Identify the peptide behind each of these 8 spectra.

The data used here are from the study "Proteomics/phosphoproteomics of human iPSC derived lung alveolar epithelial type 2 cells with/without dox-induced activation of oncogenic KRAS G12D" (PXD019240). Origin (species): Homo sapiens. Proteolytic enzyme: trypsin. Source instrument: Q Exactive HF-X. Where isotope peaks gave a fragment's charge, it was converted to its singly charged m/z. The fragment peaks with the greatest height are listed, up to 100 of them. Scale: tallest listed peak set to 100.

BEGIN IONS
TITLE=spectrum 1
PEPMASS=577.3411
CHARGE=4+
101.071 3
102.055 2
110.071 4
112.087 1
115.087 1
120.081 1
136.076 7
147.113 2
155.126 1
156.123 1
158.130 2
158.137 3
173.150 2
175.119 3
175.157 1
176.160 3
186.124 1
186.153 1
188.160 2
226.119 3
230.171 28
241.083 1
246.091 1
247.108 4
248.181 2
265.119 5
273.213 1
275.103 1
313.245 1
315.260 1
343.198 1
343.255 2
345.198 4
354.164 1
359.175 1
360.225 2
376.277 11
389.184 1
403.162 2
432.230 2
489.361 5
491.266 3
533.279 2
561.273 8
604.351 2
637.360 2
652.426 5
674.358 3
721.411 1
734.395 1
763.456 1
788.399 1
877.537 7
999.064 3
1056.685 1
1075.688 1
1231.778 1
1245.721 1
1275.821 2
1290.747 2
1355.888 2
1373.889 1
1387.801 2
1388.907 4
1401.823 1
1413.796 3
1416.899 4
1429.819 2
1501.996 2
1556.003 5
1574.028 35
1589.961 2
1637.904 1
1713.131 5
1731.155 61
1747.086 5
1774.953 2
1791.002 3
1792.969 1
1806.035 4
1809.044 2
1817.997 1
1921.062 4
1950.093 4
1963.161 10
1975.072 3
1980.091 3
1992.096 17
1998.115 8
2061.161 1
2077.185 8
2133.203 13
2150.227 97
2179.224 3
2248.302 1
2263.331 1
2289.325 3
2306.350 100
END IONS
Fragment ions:
376.277	y1+ +K[TMT6plex]
489.361	y2+ +I
652.426	y3+ +Y
877.537	y5+ +PQ
345.198	b1+ +[TMT6plex]-D
432.230	b2+ +S
561.273	b3+ +E
674.358	b4+ +L
788.399	b5+ +N
637.360	b7++ +QK[TMT6plex]
1429.819	b8+ +R
1817.997	b11+ +PQY
763.456	y4-NH3+
1637.904	b10-NH3+
533.279	a3+
1401.823	a8+
2306.350	prec+
101.071	Imm-Q
102.055	Imm-E
112.087	Imm-R-NH3
136.076	Imm-Y
230.171	whole tag
First choice: [TMT6plex]-DSELNQK[TMT6plex]RPQYIK[TMT6plex], probability 90%
Modifications: a TMT 6/10/11-plex tag on the N-terminus, a TMT 6/10/11-plex tag on K7 and a TMT 6/10/11-plex tag on K13
Chemical formula: C94[13C]12H175N24[15N]3O29
Error: -0.4 ppm
Neutral mass: 2305.335 Da
Residues whose order the peaks leave open: Q6-K7, P9-Q10

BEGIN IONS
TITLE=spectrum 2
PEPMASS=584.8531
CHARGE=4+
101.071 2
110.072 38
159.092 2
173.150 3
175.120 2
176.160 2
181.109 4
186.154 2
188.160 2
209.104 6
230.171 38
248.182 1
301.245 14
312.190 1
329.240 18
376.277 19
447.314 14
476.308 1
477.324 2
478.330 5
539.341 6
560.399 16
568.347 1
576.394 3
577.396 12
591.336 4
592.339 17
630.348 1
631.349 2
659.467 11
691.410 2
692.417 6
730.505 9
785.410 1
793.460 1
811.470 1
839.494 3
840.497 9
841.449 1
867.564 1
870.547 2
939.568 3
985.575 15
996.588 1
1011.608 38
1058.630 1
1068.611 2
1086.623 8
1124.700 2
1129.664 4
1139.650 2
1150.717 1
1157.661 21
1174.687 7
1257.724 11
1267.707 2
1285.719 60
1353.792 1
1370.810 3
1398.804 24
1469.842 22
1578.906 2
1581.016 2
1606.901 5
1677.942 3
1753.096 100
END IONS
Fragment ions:
376.277	y1+ +K[TMT6plex]
447.314	y2+ +A
560.399	y3+ +L
659.467	y4+ +V
730.505	y5+ +A
867.564	y6+ +H
870.547	b4+
985.575	b5+ +D
1086.623	b6+ +T
1157.661	b7+ +A
1285.719	b8+ +Q
1398.804	b9+ +L
1469.842	b10+ +A
1606.901	b11+ +H
1677.942	b12+ +A
1068.611	b6-H2O+
1139.650	b7-H2O+
1267.707	b8-H2O+
1058.630	a6+
1129.664	a7+
1257.724	a8+
1370.810	a9+
1578.906	a11+
181.109	AH-CO internal
209.104	AH internal
101.071	Imm-Q
110.072	Imm-H
230.171	whole tag
First choice: [TMT6plex]-K[TMT6plex]GPEDTAQLAHAVLAK[TMT6plex], probability 99%
Modifications: a TMT 6/10/11-plex tag on the N-terminus, a TMT 6/10/11-plex tag on K1 and a TMT 6/10/11-plex tag on K16
Chemical formula: C96[13C]12H181N24[15N]3O29
Error: +0.0 ppm
Neutral mass: 2335.383 Da
Residues whose order the peaks leave open: K1-E4

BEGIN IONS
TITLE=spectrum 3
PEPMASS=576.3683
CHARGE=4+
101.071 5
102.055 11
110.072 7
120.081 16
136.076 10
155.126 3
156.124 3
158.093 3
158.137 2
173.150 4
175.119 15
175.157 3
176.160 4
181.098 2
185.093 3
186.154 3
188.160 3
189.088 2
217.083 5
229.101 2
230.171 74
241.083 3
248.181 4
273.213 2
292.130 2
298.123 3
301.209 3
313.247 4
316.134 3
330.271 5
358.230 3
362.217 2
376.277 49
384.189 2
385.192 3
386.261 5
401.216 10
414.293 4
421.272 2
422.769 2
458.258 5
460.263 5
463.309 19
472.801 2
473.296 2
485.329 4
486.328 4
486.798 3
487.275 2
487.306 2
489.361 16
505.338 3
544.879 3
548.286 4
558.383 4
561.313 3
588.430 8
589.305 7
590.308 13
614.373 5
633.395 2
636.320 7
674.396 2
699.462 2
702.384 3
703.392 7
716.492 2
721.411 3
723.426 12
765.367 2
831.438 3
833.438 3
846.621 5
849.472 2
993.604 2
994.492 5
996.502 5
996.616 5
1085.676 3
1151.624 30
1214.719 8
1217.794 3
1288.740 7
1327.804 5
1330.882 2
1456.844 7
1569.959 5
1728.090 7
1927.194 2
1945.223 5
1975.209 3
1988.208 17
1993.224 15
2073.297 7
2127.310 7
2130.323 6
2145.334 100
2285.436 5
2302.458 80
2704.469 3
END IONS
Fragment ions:
376.277	y1+ +K[TMT6plex]
846.621	y3+ +IK[TMT6plex]
544.879	y5++ +LE
1217.794	y6+ +E
1330.882	y7+ +L
1945.223	y10+ +EK[TMT6plex]Q
358.230	b1+ +[TMT6plex]-Q
487.275	b2+ +E
422.769	b3++ +K[TMT6plex]
486.798	b4++ +Q
1085.676	b5+ +L
1214.719	b6+ +E
1327.804	b7+ +L
1456.844	b8+ +E
1927.194	b10+ +IK[TMT6plex]
2302.458	prec+
101.071	Imm-Q
102.055	Imm-E
230.171	whole tag
First choice: [TMT6plex]-QEK[TMT6plex]QLELEIK[TMT6plex]K[TMT6plex], probability 90%
Modifications: a TMT 6/10/11-plex tag on the N-terminus, a TMT 6/10/11-plex tag on K3, a TMT 6/10/11-plex tag on K10 and a TMT 6/10/11-plex tag on K11
Chemical formula: C93[13C]16H188N20[15N]4O28
Error: -0.1 ppm
Neutral mass: 2301.444 Da
Residues whose order the peaks leave open: I9-K10

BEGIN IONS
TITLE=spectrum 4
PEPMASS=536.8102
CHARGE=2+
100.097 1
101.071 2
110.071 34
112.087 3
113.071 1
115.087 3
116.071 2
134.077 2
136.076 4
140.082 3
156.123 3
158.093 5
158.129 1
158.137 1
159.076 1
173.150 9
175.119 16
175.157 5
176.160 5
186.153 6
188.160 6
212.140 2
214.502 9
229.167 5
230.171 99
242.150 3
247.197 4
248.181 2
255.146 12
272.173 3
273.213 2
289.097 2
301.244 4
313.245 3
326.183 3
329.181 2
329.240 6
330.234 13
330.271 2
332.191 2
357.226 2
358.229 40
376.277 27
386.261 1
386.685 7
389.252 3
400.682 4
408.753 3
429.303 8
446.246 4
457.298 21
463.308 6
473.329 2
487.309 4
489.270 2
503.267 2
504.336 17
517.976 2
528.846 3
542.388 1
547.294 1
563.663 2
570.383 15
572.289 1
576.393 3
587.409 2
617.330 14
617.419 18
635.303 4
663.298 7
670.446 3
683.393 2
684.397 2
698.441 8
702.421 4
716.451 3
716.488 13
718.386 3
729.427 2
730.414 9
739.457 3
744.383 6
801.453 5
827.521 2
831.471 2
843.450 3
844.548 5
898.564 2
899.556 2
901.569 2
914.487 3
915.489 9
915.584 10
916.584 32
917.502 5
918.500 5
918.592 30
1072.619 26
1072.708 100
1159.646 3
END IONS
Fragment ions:
175.119	y1+ +R
272.173	y2+ +P
744.383	y7+
329.240	b1+ +[TMT6plex]-V
489.270	b2+ +C[Carbamidomethyl]
617.330	b4+ +AG
730.414	b5+ +L
801.453	b6+ +A
158.093	y1-NH3+
255.146	y2-NH3+
326.183	y3-NH3+
301.244	a1+
702.421	a5+
1072.619	prec+
112.087	Imm-R-NH3
230.171	whole tag
First choice: [TMT6plex]-VC[Carbamidomethyl]AGLAPR, probability 90%
Modifications: a TMT 6/10/11-plex tag on the N-terminus and carbamidomethylation on C2
Chemical formula: C43[13C]4H82N13[15N]O12S
Error: -0.3 ppm
Neutral mass: 1071.606 Da
Residues whose order the peaks leave open: A3-G4

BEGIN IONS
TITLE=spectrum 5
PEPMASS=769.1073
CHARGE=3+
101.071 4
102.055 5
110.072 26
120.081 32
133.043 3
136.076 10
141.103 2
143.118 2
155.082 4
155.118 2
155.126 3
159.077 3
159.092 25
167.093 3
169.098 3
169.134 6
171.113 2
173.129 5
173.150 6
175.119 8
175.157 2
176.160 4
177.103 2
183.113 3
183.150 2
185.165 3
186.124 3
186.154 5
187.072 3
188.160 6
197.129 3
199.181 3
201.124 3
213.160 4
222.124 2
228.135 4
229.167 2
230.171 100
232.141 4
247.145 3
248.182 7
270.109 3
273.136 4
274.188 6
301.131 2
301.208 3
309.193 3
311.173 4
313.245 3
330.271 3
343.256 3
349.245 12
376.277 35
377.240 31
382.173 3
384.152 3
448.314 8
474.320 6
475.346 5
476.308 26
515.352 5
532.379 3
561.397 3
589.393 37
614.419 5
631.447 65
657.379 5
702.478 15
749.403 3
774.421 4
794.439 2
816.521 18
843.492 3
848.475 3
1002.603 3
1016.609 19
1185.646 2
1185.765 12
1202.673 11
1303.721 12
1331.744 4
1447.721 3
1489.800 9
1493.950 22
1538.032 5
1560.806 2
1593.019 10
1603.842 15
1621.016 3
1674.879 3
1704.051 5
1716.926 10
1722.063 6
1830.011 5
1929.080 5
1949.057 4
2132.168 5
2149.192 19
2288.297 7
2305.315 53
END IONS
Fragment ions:
376.277	y1+ +K[TMT6plex]
532.379	y2+ +R
631.447	y3+ +V
1016.609	y7+
1202.673	y9+ +GE
1303.721	y10+ +T
1489.800	y11+ +W
1603.842	y12+ +N
1716.926	y13+ +I
1830.011	y14+ +L
1929.080	y15+ +V
377.240	b1+ +[TMT6plex]-F
476.308	b2+ +V
589.393	b3+ +L
702.478	b4+ +I
816.521	b5+ +N
1002.603	b6+ +W
1674.879	b13+
515.352	y2-NH3+
614.419	y3-NH3+
843.492	y5-NH3+
1185.646	y9-NH3+
349.245	a1+
448.314	a2+
561.397	a3+
2305.315	prec+
159.077	TG internal
185.165	VL-CO internal
187.072	GE internal
213.160	VL internal
228.135	IN internal
273.136	NW-CO internal
301.131	NW internal
102.055	Imm-E
120.081	Imm-F
159.092	Imm-W
230.171	whole tag
First choice: [TMT6plex]-FVLINWTGEGVNDVRK[TMT6plex], probability 99%
Modifications: a TMT 6/10/11-plex tag on the N-terminus and a TMT 6/10/11-plex tag on K16
Chemical formula: C100[13C]8H171N25[15N]2O28
Error: +0.2 ppm
Neutral mass: 2304.300 Da
Residues whose order the peaks leave open: G8-E9, G10-D13

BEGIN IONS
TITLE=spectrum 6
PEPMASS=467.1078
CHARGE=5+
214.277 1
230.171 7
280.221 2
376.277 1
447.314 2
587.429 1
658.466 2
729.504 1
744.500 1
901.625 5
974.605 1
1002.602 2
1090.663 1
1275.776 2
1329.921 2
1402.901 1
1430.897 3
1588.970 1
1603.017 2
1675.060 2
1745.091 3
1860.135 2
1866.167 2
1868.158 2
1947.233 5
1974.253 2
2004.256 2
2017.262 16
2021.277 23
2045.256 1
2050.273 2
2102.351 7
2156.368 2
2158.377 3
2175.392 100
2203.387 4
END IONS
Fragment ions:
376.277	y1+ +K[TMT6plex]
447.314	y2+ +A
901.625	y4+ +PK[TMT6plex]
1329.921	y6+ +AK[TMT6plex]
1603.017	y9+ +SGE
1745.091	y11+ +AA
587.429	b1+ +[TMT6plex]-K[TMT6plex]
658.466	b2+ +A
729.504	b3+ +A
1002.602	b6+ +SGE
1430.897	b8+ +AK[TMT6plex]
974.605	a6+
1402.901	a8+
230.171	whole tag
First choice: [TMT6plex]-K[TMT6plex]AASGEAK[TMT6plex]PK[TMT6plex]AK[TMT6plex], probability 90%
Modifications: a TMT 6/10/11-plex tag on the N-terminus, a TMT 6/10/11-plex tag on K1, a TMT 6/10/11-plex tag on K8, a TMT 6/10/11-plex tag on K10 and a TMT 6/10/11-plex tag on K12
Chemical formula: C91[13C]20H192N21[15N]5O26
Error: +0.1 ppm
Neutral mass: 2330.503 Da
Residues whose order the peaks leave open: S4-E6, A7-K8, P9-K10

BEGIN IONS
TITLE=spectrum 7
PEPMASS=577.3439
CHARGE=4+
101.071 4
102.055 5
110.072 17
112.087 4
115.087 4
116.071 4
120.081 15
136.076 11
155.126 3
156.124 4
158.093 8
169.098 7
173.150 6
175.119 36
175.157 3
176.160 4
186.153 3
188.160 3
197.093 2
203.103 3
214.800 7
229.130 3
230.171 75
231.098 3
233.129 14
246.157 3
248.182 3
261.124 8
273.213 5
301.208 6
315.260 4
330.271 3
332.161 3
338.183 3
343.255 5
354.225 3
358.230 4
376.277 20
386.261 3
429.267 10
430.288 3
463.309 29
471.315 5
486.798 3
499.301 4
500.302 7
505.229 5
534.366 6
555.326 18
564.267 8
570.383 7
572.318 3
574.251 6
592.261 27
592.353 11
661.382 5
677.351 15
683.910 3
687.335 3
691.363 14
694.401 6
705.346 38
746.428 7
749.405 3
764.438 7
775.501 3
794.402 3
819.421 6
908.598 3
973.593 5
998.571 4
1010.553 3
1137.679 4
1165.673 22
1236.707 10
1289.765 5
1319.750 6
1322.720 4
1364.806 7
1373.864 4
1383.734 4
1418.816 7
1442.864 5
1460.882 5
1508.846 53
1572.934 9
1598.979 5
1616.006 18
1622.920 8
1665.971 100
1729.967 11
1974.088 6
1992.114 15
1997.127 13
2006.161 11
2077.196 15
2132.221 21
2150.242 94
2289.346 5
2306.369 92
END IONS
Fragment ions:
175.119	y1+ +R
246.157	y2+ +A
775.501	y5+ +ATK[TMT6plex]
1616.006	y10+
2006.161	y14+
301.208	b1+ +[TMT6plex]-A
358.230	b2+ +G
429.267	b3+ +A
691.363	b5+ +FD
819.421	b6+ +Q
1289.765	b8+ +LK[TMT6plex]
158.093	y1-NH3+
229.130	y2-NH3+
500.302	y7-H2O++
1598.979	y10-NH3+
273.213	a1+
2306.369	prec+
101.071	Imm-Q
112.087	Imm-R-NH3
120.081	Imm-F
230.171	whole tag
First choice: [TMT6plex]-AGAFDQLK[TMT6plex]QNATK[TMT6plex]AR, probability 99%
Modifications: a TMT 6/10/11-plex tag on the N-terminus, a TMT 6/10/11-plex tag on K8 and a TMT 6/10/11-plex tag on K13
Chemical formula: C93[13C]12H175N26[15N]3O28
Error: -0.4 ppm
Neutral mass: 2305.346 Da
Residues whose order the peaks leave open: F4-D5, L7-K8, Q9-N10, A11-K13

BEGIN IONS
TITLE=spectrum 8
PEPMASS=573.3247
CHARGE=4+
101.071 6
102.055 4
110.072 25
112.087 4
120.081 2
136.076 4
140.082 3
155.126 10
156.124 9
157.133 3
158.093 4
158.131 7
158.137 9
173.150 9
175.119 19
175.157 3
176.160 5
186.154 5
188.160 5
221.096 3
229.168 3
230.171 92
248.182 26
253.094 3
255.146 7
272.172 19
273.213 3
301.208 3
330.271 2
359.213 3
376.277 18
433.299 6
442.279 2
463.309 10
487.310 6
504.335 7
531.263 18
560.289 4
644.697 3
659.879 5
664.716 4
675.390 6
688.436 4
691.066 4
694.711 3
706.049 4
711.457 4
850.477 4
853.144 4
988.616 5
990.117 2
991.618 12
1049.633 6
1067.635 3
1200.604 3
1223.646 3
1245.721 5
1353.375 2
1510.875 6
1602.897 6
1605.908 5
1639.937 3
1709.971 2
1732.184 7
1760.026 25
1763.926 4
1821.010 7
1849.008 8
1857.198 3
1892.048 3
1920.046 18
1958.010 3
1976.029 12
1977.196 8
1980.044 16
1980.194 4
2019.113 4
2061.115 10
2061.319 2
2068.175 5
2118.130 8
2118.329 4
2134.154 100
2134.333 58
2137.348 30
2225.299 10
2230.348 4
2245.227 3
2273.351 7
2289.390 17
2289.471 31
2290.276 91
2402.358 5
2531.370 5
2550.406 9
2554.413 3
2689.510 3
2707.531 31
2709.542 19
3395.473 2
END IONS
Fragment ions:
175.119	y1+ +R
272.172	y2+ +P
442.279	y4+ +AV
1049.633	y7+ +SK[TMT6plex]Y
1760.026	y11+
644.697	y13+++ +GD
359.213	b1+ +[TMT6plex]-E
531.263	b3+ +GD
1849.008	b10+
1920.046	b11+ +A
2019.113	b12+ +V
158.093	y1-NH3+
255.146	y2-NH3+
1223.646	b7-H2O+
1821.010	a10+
1892.048	a11+
2290.276	prec+
102.055	Imm-E
110.072	Imm-H
112.087	Imm-R-NH3
136.076	Imm-Y
230.171	whole tag
First choice: [TMT6plex]-EGDSHK[TMT6plex]ESK[TMT6plex]YAVPR, probability 99%
Modifications: a TMT 6/10/11-plex tag on the N-terminus, a TMT 6/10/11-plex tag on K6 and a TMT 6/10/11-plex tag on K9
Chemical formula: C92[13C]12H167N24[15N]3O30
Error: +0.5 ppm
Neutral mass: 2289.270 Da
Residues whose order the peaks leave open: G2-D3, S4-E7, S8-Y10